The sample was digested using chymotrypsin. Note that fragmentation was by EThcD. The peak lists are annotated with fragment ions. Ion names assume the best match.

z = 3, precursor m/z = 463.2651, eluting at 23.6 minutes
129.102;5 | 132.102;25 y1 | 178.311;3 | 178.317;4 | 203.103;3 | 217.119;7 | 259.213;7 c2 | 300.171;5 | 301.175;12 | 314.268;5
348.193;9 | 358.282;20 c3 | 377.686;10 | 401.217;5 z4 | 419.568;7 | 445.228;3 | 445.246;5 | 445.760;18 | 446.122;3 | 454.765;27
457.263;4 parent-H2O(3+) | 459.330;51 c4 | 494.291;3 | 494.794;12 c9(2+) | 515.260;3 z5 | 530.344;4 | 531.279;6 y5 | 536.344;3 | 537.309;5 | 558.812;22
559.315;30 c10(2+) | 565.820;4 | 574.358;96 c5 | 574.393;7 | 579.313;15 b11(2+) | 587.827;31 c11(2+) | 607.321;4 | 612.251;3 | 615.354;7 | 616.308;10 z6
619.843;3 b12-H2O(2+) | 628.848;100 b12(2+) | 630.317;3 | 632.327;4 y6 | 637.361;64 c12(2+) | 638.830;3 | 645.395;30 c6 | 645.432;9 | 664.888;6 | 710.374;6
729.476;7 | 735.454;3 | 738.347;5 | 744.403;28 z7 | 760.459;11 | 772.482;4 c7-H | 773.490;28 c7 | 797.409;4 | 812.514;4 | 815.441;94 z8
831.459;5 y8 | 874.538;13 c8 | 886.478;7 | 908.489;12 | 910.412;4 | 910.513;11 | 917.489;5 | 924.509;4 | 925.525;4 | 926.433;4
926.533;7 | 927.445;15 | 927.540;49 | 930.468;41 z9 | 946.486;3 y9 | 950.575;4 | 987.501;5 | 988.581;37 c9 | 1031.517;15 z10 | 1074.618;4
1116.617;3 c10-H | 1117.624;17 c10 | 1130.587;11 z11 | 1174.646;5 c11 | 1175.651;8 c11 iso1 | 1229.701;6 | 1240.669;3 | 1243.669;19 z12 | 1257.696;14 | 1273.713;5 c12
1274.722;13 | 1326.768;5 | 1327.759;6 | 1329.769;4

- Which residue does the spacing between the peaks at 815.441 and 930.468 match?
  Measured gap 115.027 versus residue mass 115.027: a match to aspartate (D).

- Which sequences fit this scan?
  KIVTDAKTNEGVL
How sure: secure

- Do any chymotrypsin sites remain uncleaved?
  None present.

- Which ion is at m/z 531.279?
  The annotation at m/z 531.279 is y5, which stands for the last 5 residues (NEGVL), charge 1+.

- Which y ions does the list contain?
  y1, y5, y6, y8 and y9.